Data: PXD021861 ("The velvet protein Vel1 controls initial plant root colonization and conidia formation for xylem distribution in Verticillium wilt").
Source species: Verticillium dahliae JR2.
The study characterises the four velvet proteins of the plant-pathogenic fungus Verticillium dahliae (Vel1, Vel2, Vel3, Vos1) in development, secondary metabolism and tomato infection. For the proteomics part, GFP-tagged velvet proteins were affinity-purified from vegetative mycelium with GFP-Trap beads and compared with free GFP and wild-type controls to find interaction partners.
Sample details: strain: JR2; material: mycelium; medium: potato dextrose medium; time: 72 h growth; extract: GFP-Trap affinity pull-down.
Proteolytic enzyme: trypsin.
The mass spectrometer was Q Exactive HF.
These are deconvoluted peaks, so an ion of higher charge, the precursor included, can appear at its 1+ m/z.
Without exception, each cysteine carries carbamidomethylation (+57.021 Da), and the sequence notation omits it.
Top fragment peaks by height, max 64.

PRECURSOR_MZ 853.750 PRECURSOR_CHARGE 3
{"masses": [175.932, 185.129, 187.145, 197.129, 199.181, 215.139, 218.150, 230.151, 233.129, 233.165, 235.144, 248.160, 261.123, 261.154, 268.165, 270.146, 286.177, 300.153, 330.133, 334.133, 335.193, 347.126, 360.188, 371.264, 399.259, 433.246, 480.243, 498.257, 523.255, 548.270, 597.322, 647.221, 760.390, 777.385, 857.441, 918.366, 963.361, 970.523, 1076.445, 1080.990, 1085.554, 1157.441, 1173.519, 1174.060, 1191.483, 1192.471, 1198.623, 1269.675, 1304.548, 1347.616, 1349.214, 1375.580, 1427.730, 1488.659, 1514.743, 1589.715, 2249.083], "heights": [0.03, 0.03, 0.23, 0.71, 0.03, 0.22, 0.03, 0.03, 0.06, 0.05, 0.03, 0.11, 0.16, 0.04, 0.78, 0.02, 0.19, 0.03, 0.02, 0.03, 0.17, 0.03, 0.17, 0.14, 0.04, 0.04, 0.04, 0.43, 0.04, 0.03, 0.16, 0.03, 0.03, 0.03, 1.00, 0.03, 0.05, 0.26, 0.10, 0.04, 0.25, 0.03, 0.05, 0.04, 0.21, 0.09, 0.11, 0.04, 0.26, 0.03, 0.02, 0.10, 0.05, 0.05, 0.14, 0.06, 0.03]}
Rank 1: LTAIFDSCHSGTALDLPYVYSTK [0.99]
Calculated mass: 2558.2363 Da
Explained intensity: 75%
Measured neutral mass: 2558.228 Da
Labelled peaks: int AI at 185.129, a2 at 187.145, b2-H2O at 197.129, b2 at 215.139, y2-H2O at 230.151, int PY-CO at 233.129, y2 at 248.160, int PY at 261.123, b3-H2O at 268.165, b3 at 286.177, int ALD at 300.153, y3 at 335.193, a4 at 371.264, b4 at 399.259, int TAIF at 433.246, y4-H2O at 480.243, y4 at 498.257, int PYVY at 523.255, y5 at 597.322, y6 at 760.390, y7 at 857.441, y8 at 970.523, y19²⁺ at 1080.990, y9 at 1085.554, y10 at 1198.623, y11 at 1269.675, y13 at 1427.730, b15 at 1589.715